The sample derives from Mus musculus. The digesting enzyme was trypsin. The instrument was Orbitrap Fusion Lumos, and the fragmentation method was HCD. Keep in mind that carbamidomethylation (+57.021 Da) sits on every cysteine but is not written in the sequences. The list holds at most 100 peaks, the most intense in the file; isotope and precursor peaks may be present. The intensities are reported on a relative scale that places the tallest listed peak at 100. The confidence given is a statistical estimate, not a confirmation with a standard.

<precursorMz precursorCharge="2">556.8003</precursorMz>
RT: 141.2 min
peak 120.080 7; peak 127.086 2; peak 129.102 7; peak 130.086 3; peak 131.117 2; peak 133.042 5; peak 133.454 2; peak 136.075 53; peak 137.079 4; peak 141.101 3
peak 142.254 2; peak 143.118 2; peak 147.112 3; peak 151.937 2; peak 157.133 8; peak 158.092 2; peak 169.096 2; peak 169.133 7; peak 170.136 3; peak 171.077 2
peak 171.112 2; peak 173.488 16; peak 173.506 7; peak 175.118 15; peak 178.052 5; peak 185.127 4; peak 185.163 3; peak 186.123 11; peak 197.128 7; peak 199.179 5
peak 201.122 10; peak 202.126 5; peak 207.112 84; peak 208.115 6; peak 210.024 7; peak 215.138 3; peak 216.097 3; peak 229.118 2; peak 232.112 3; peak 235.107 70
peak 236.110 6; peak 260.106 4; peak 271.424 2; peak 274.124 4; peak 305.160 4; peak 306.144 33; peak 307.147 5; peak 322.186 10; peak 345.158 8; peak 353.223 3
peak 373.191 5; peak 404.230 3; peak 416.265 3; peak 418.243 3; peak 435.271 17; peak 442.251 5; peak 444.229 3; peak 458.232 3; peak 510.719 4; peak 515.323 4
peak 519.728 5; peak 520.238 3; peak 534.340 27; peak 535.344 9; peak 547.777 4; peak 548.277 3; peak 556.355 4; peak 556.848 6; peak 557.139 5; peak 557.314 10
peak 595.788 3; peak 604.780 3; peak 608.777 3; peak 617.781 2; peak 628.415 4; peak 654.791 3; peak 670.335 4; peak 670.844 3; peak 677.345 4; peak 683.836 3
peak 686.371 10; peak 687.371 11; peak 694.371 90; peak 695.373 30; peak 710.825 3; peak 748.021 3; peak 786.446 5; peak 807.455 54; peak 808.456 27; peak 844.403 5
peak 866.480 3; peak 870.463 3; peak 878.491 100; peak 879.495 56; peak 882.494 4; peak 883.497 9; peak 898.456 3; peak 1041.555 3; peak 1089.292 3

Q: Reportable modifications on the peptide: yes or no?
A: None.

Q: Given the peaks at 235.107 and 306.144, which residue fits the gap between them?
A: Observed difference: 71.037. Matching residue: alanine (A). Residue mass: 71.037.

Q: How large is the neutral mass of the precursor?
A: Subtract 1.00728 from the m/z and multiply the result by 2: 1111.586 Da.

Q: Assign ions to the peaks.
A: y1 +R 175.118, y2 +F 322.186, y3 +L 435.271, y4 +V 534.340, y5 +C 694.371, y6 +L 807.455, y6(2+) 404.230, y7 +A 878.491, y8 +Y 1041.555, b2 +AY 235.107, b3 +A 306.144, y1-NH3 158.092, y2-NH3 305.160, y3-NH3 418.243, y5-NH3 677.345, a2 207.112, internal AL-CO 157.133, internal AL 185.127, internal CV-CO 232.112, internal CV 260.106, internal LC 274.124, internal ALC 345.158, internal LCV 373.191, internal ALCV 444.229, imm. F 120.080, imm. C(cam) 133.042, imm. Y 136.075, imm. Y 13C 137.079, a2 13C 208.115, b2 13C 236.110, b3 13C 307.147, y4 13C 535.344, y5 13C 695.373, y6 13C 808.456, y7 13C 879.495

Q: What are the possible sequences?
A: AYALCVLFR [firm]

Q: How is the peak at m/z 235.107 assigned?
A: Identity of m/z 235.107: b2 - the first 2 residues (AY), charge 1+.

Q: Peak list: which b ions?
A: b2 and b3.

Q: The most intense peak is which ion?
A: It is y7 at m/z 878.491: the last 7 residues (ALCVLFR), charge 1+.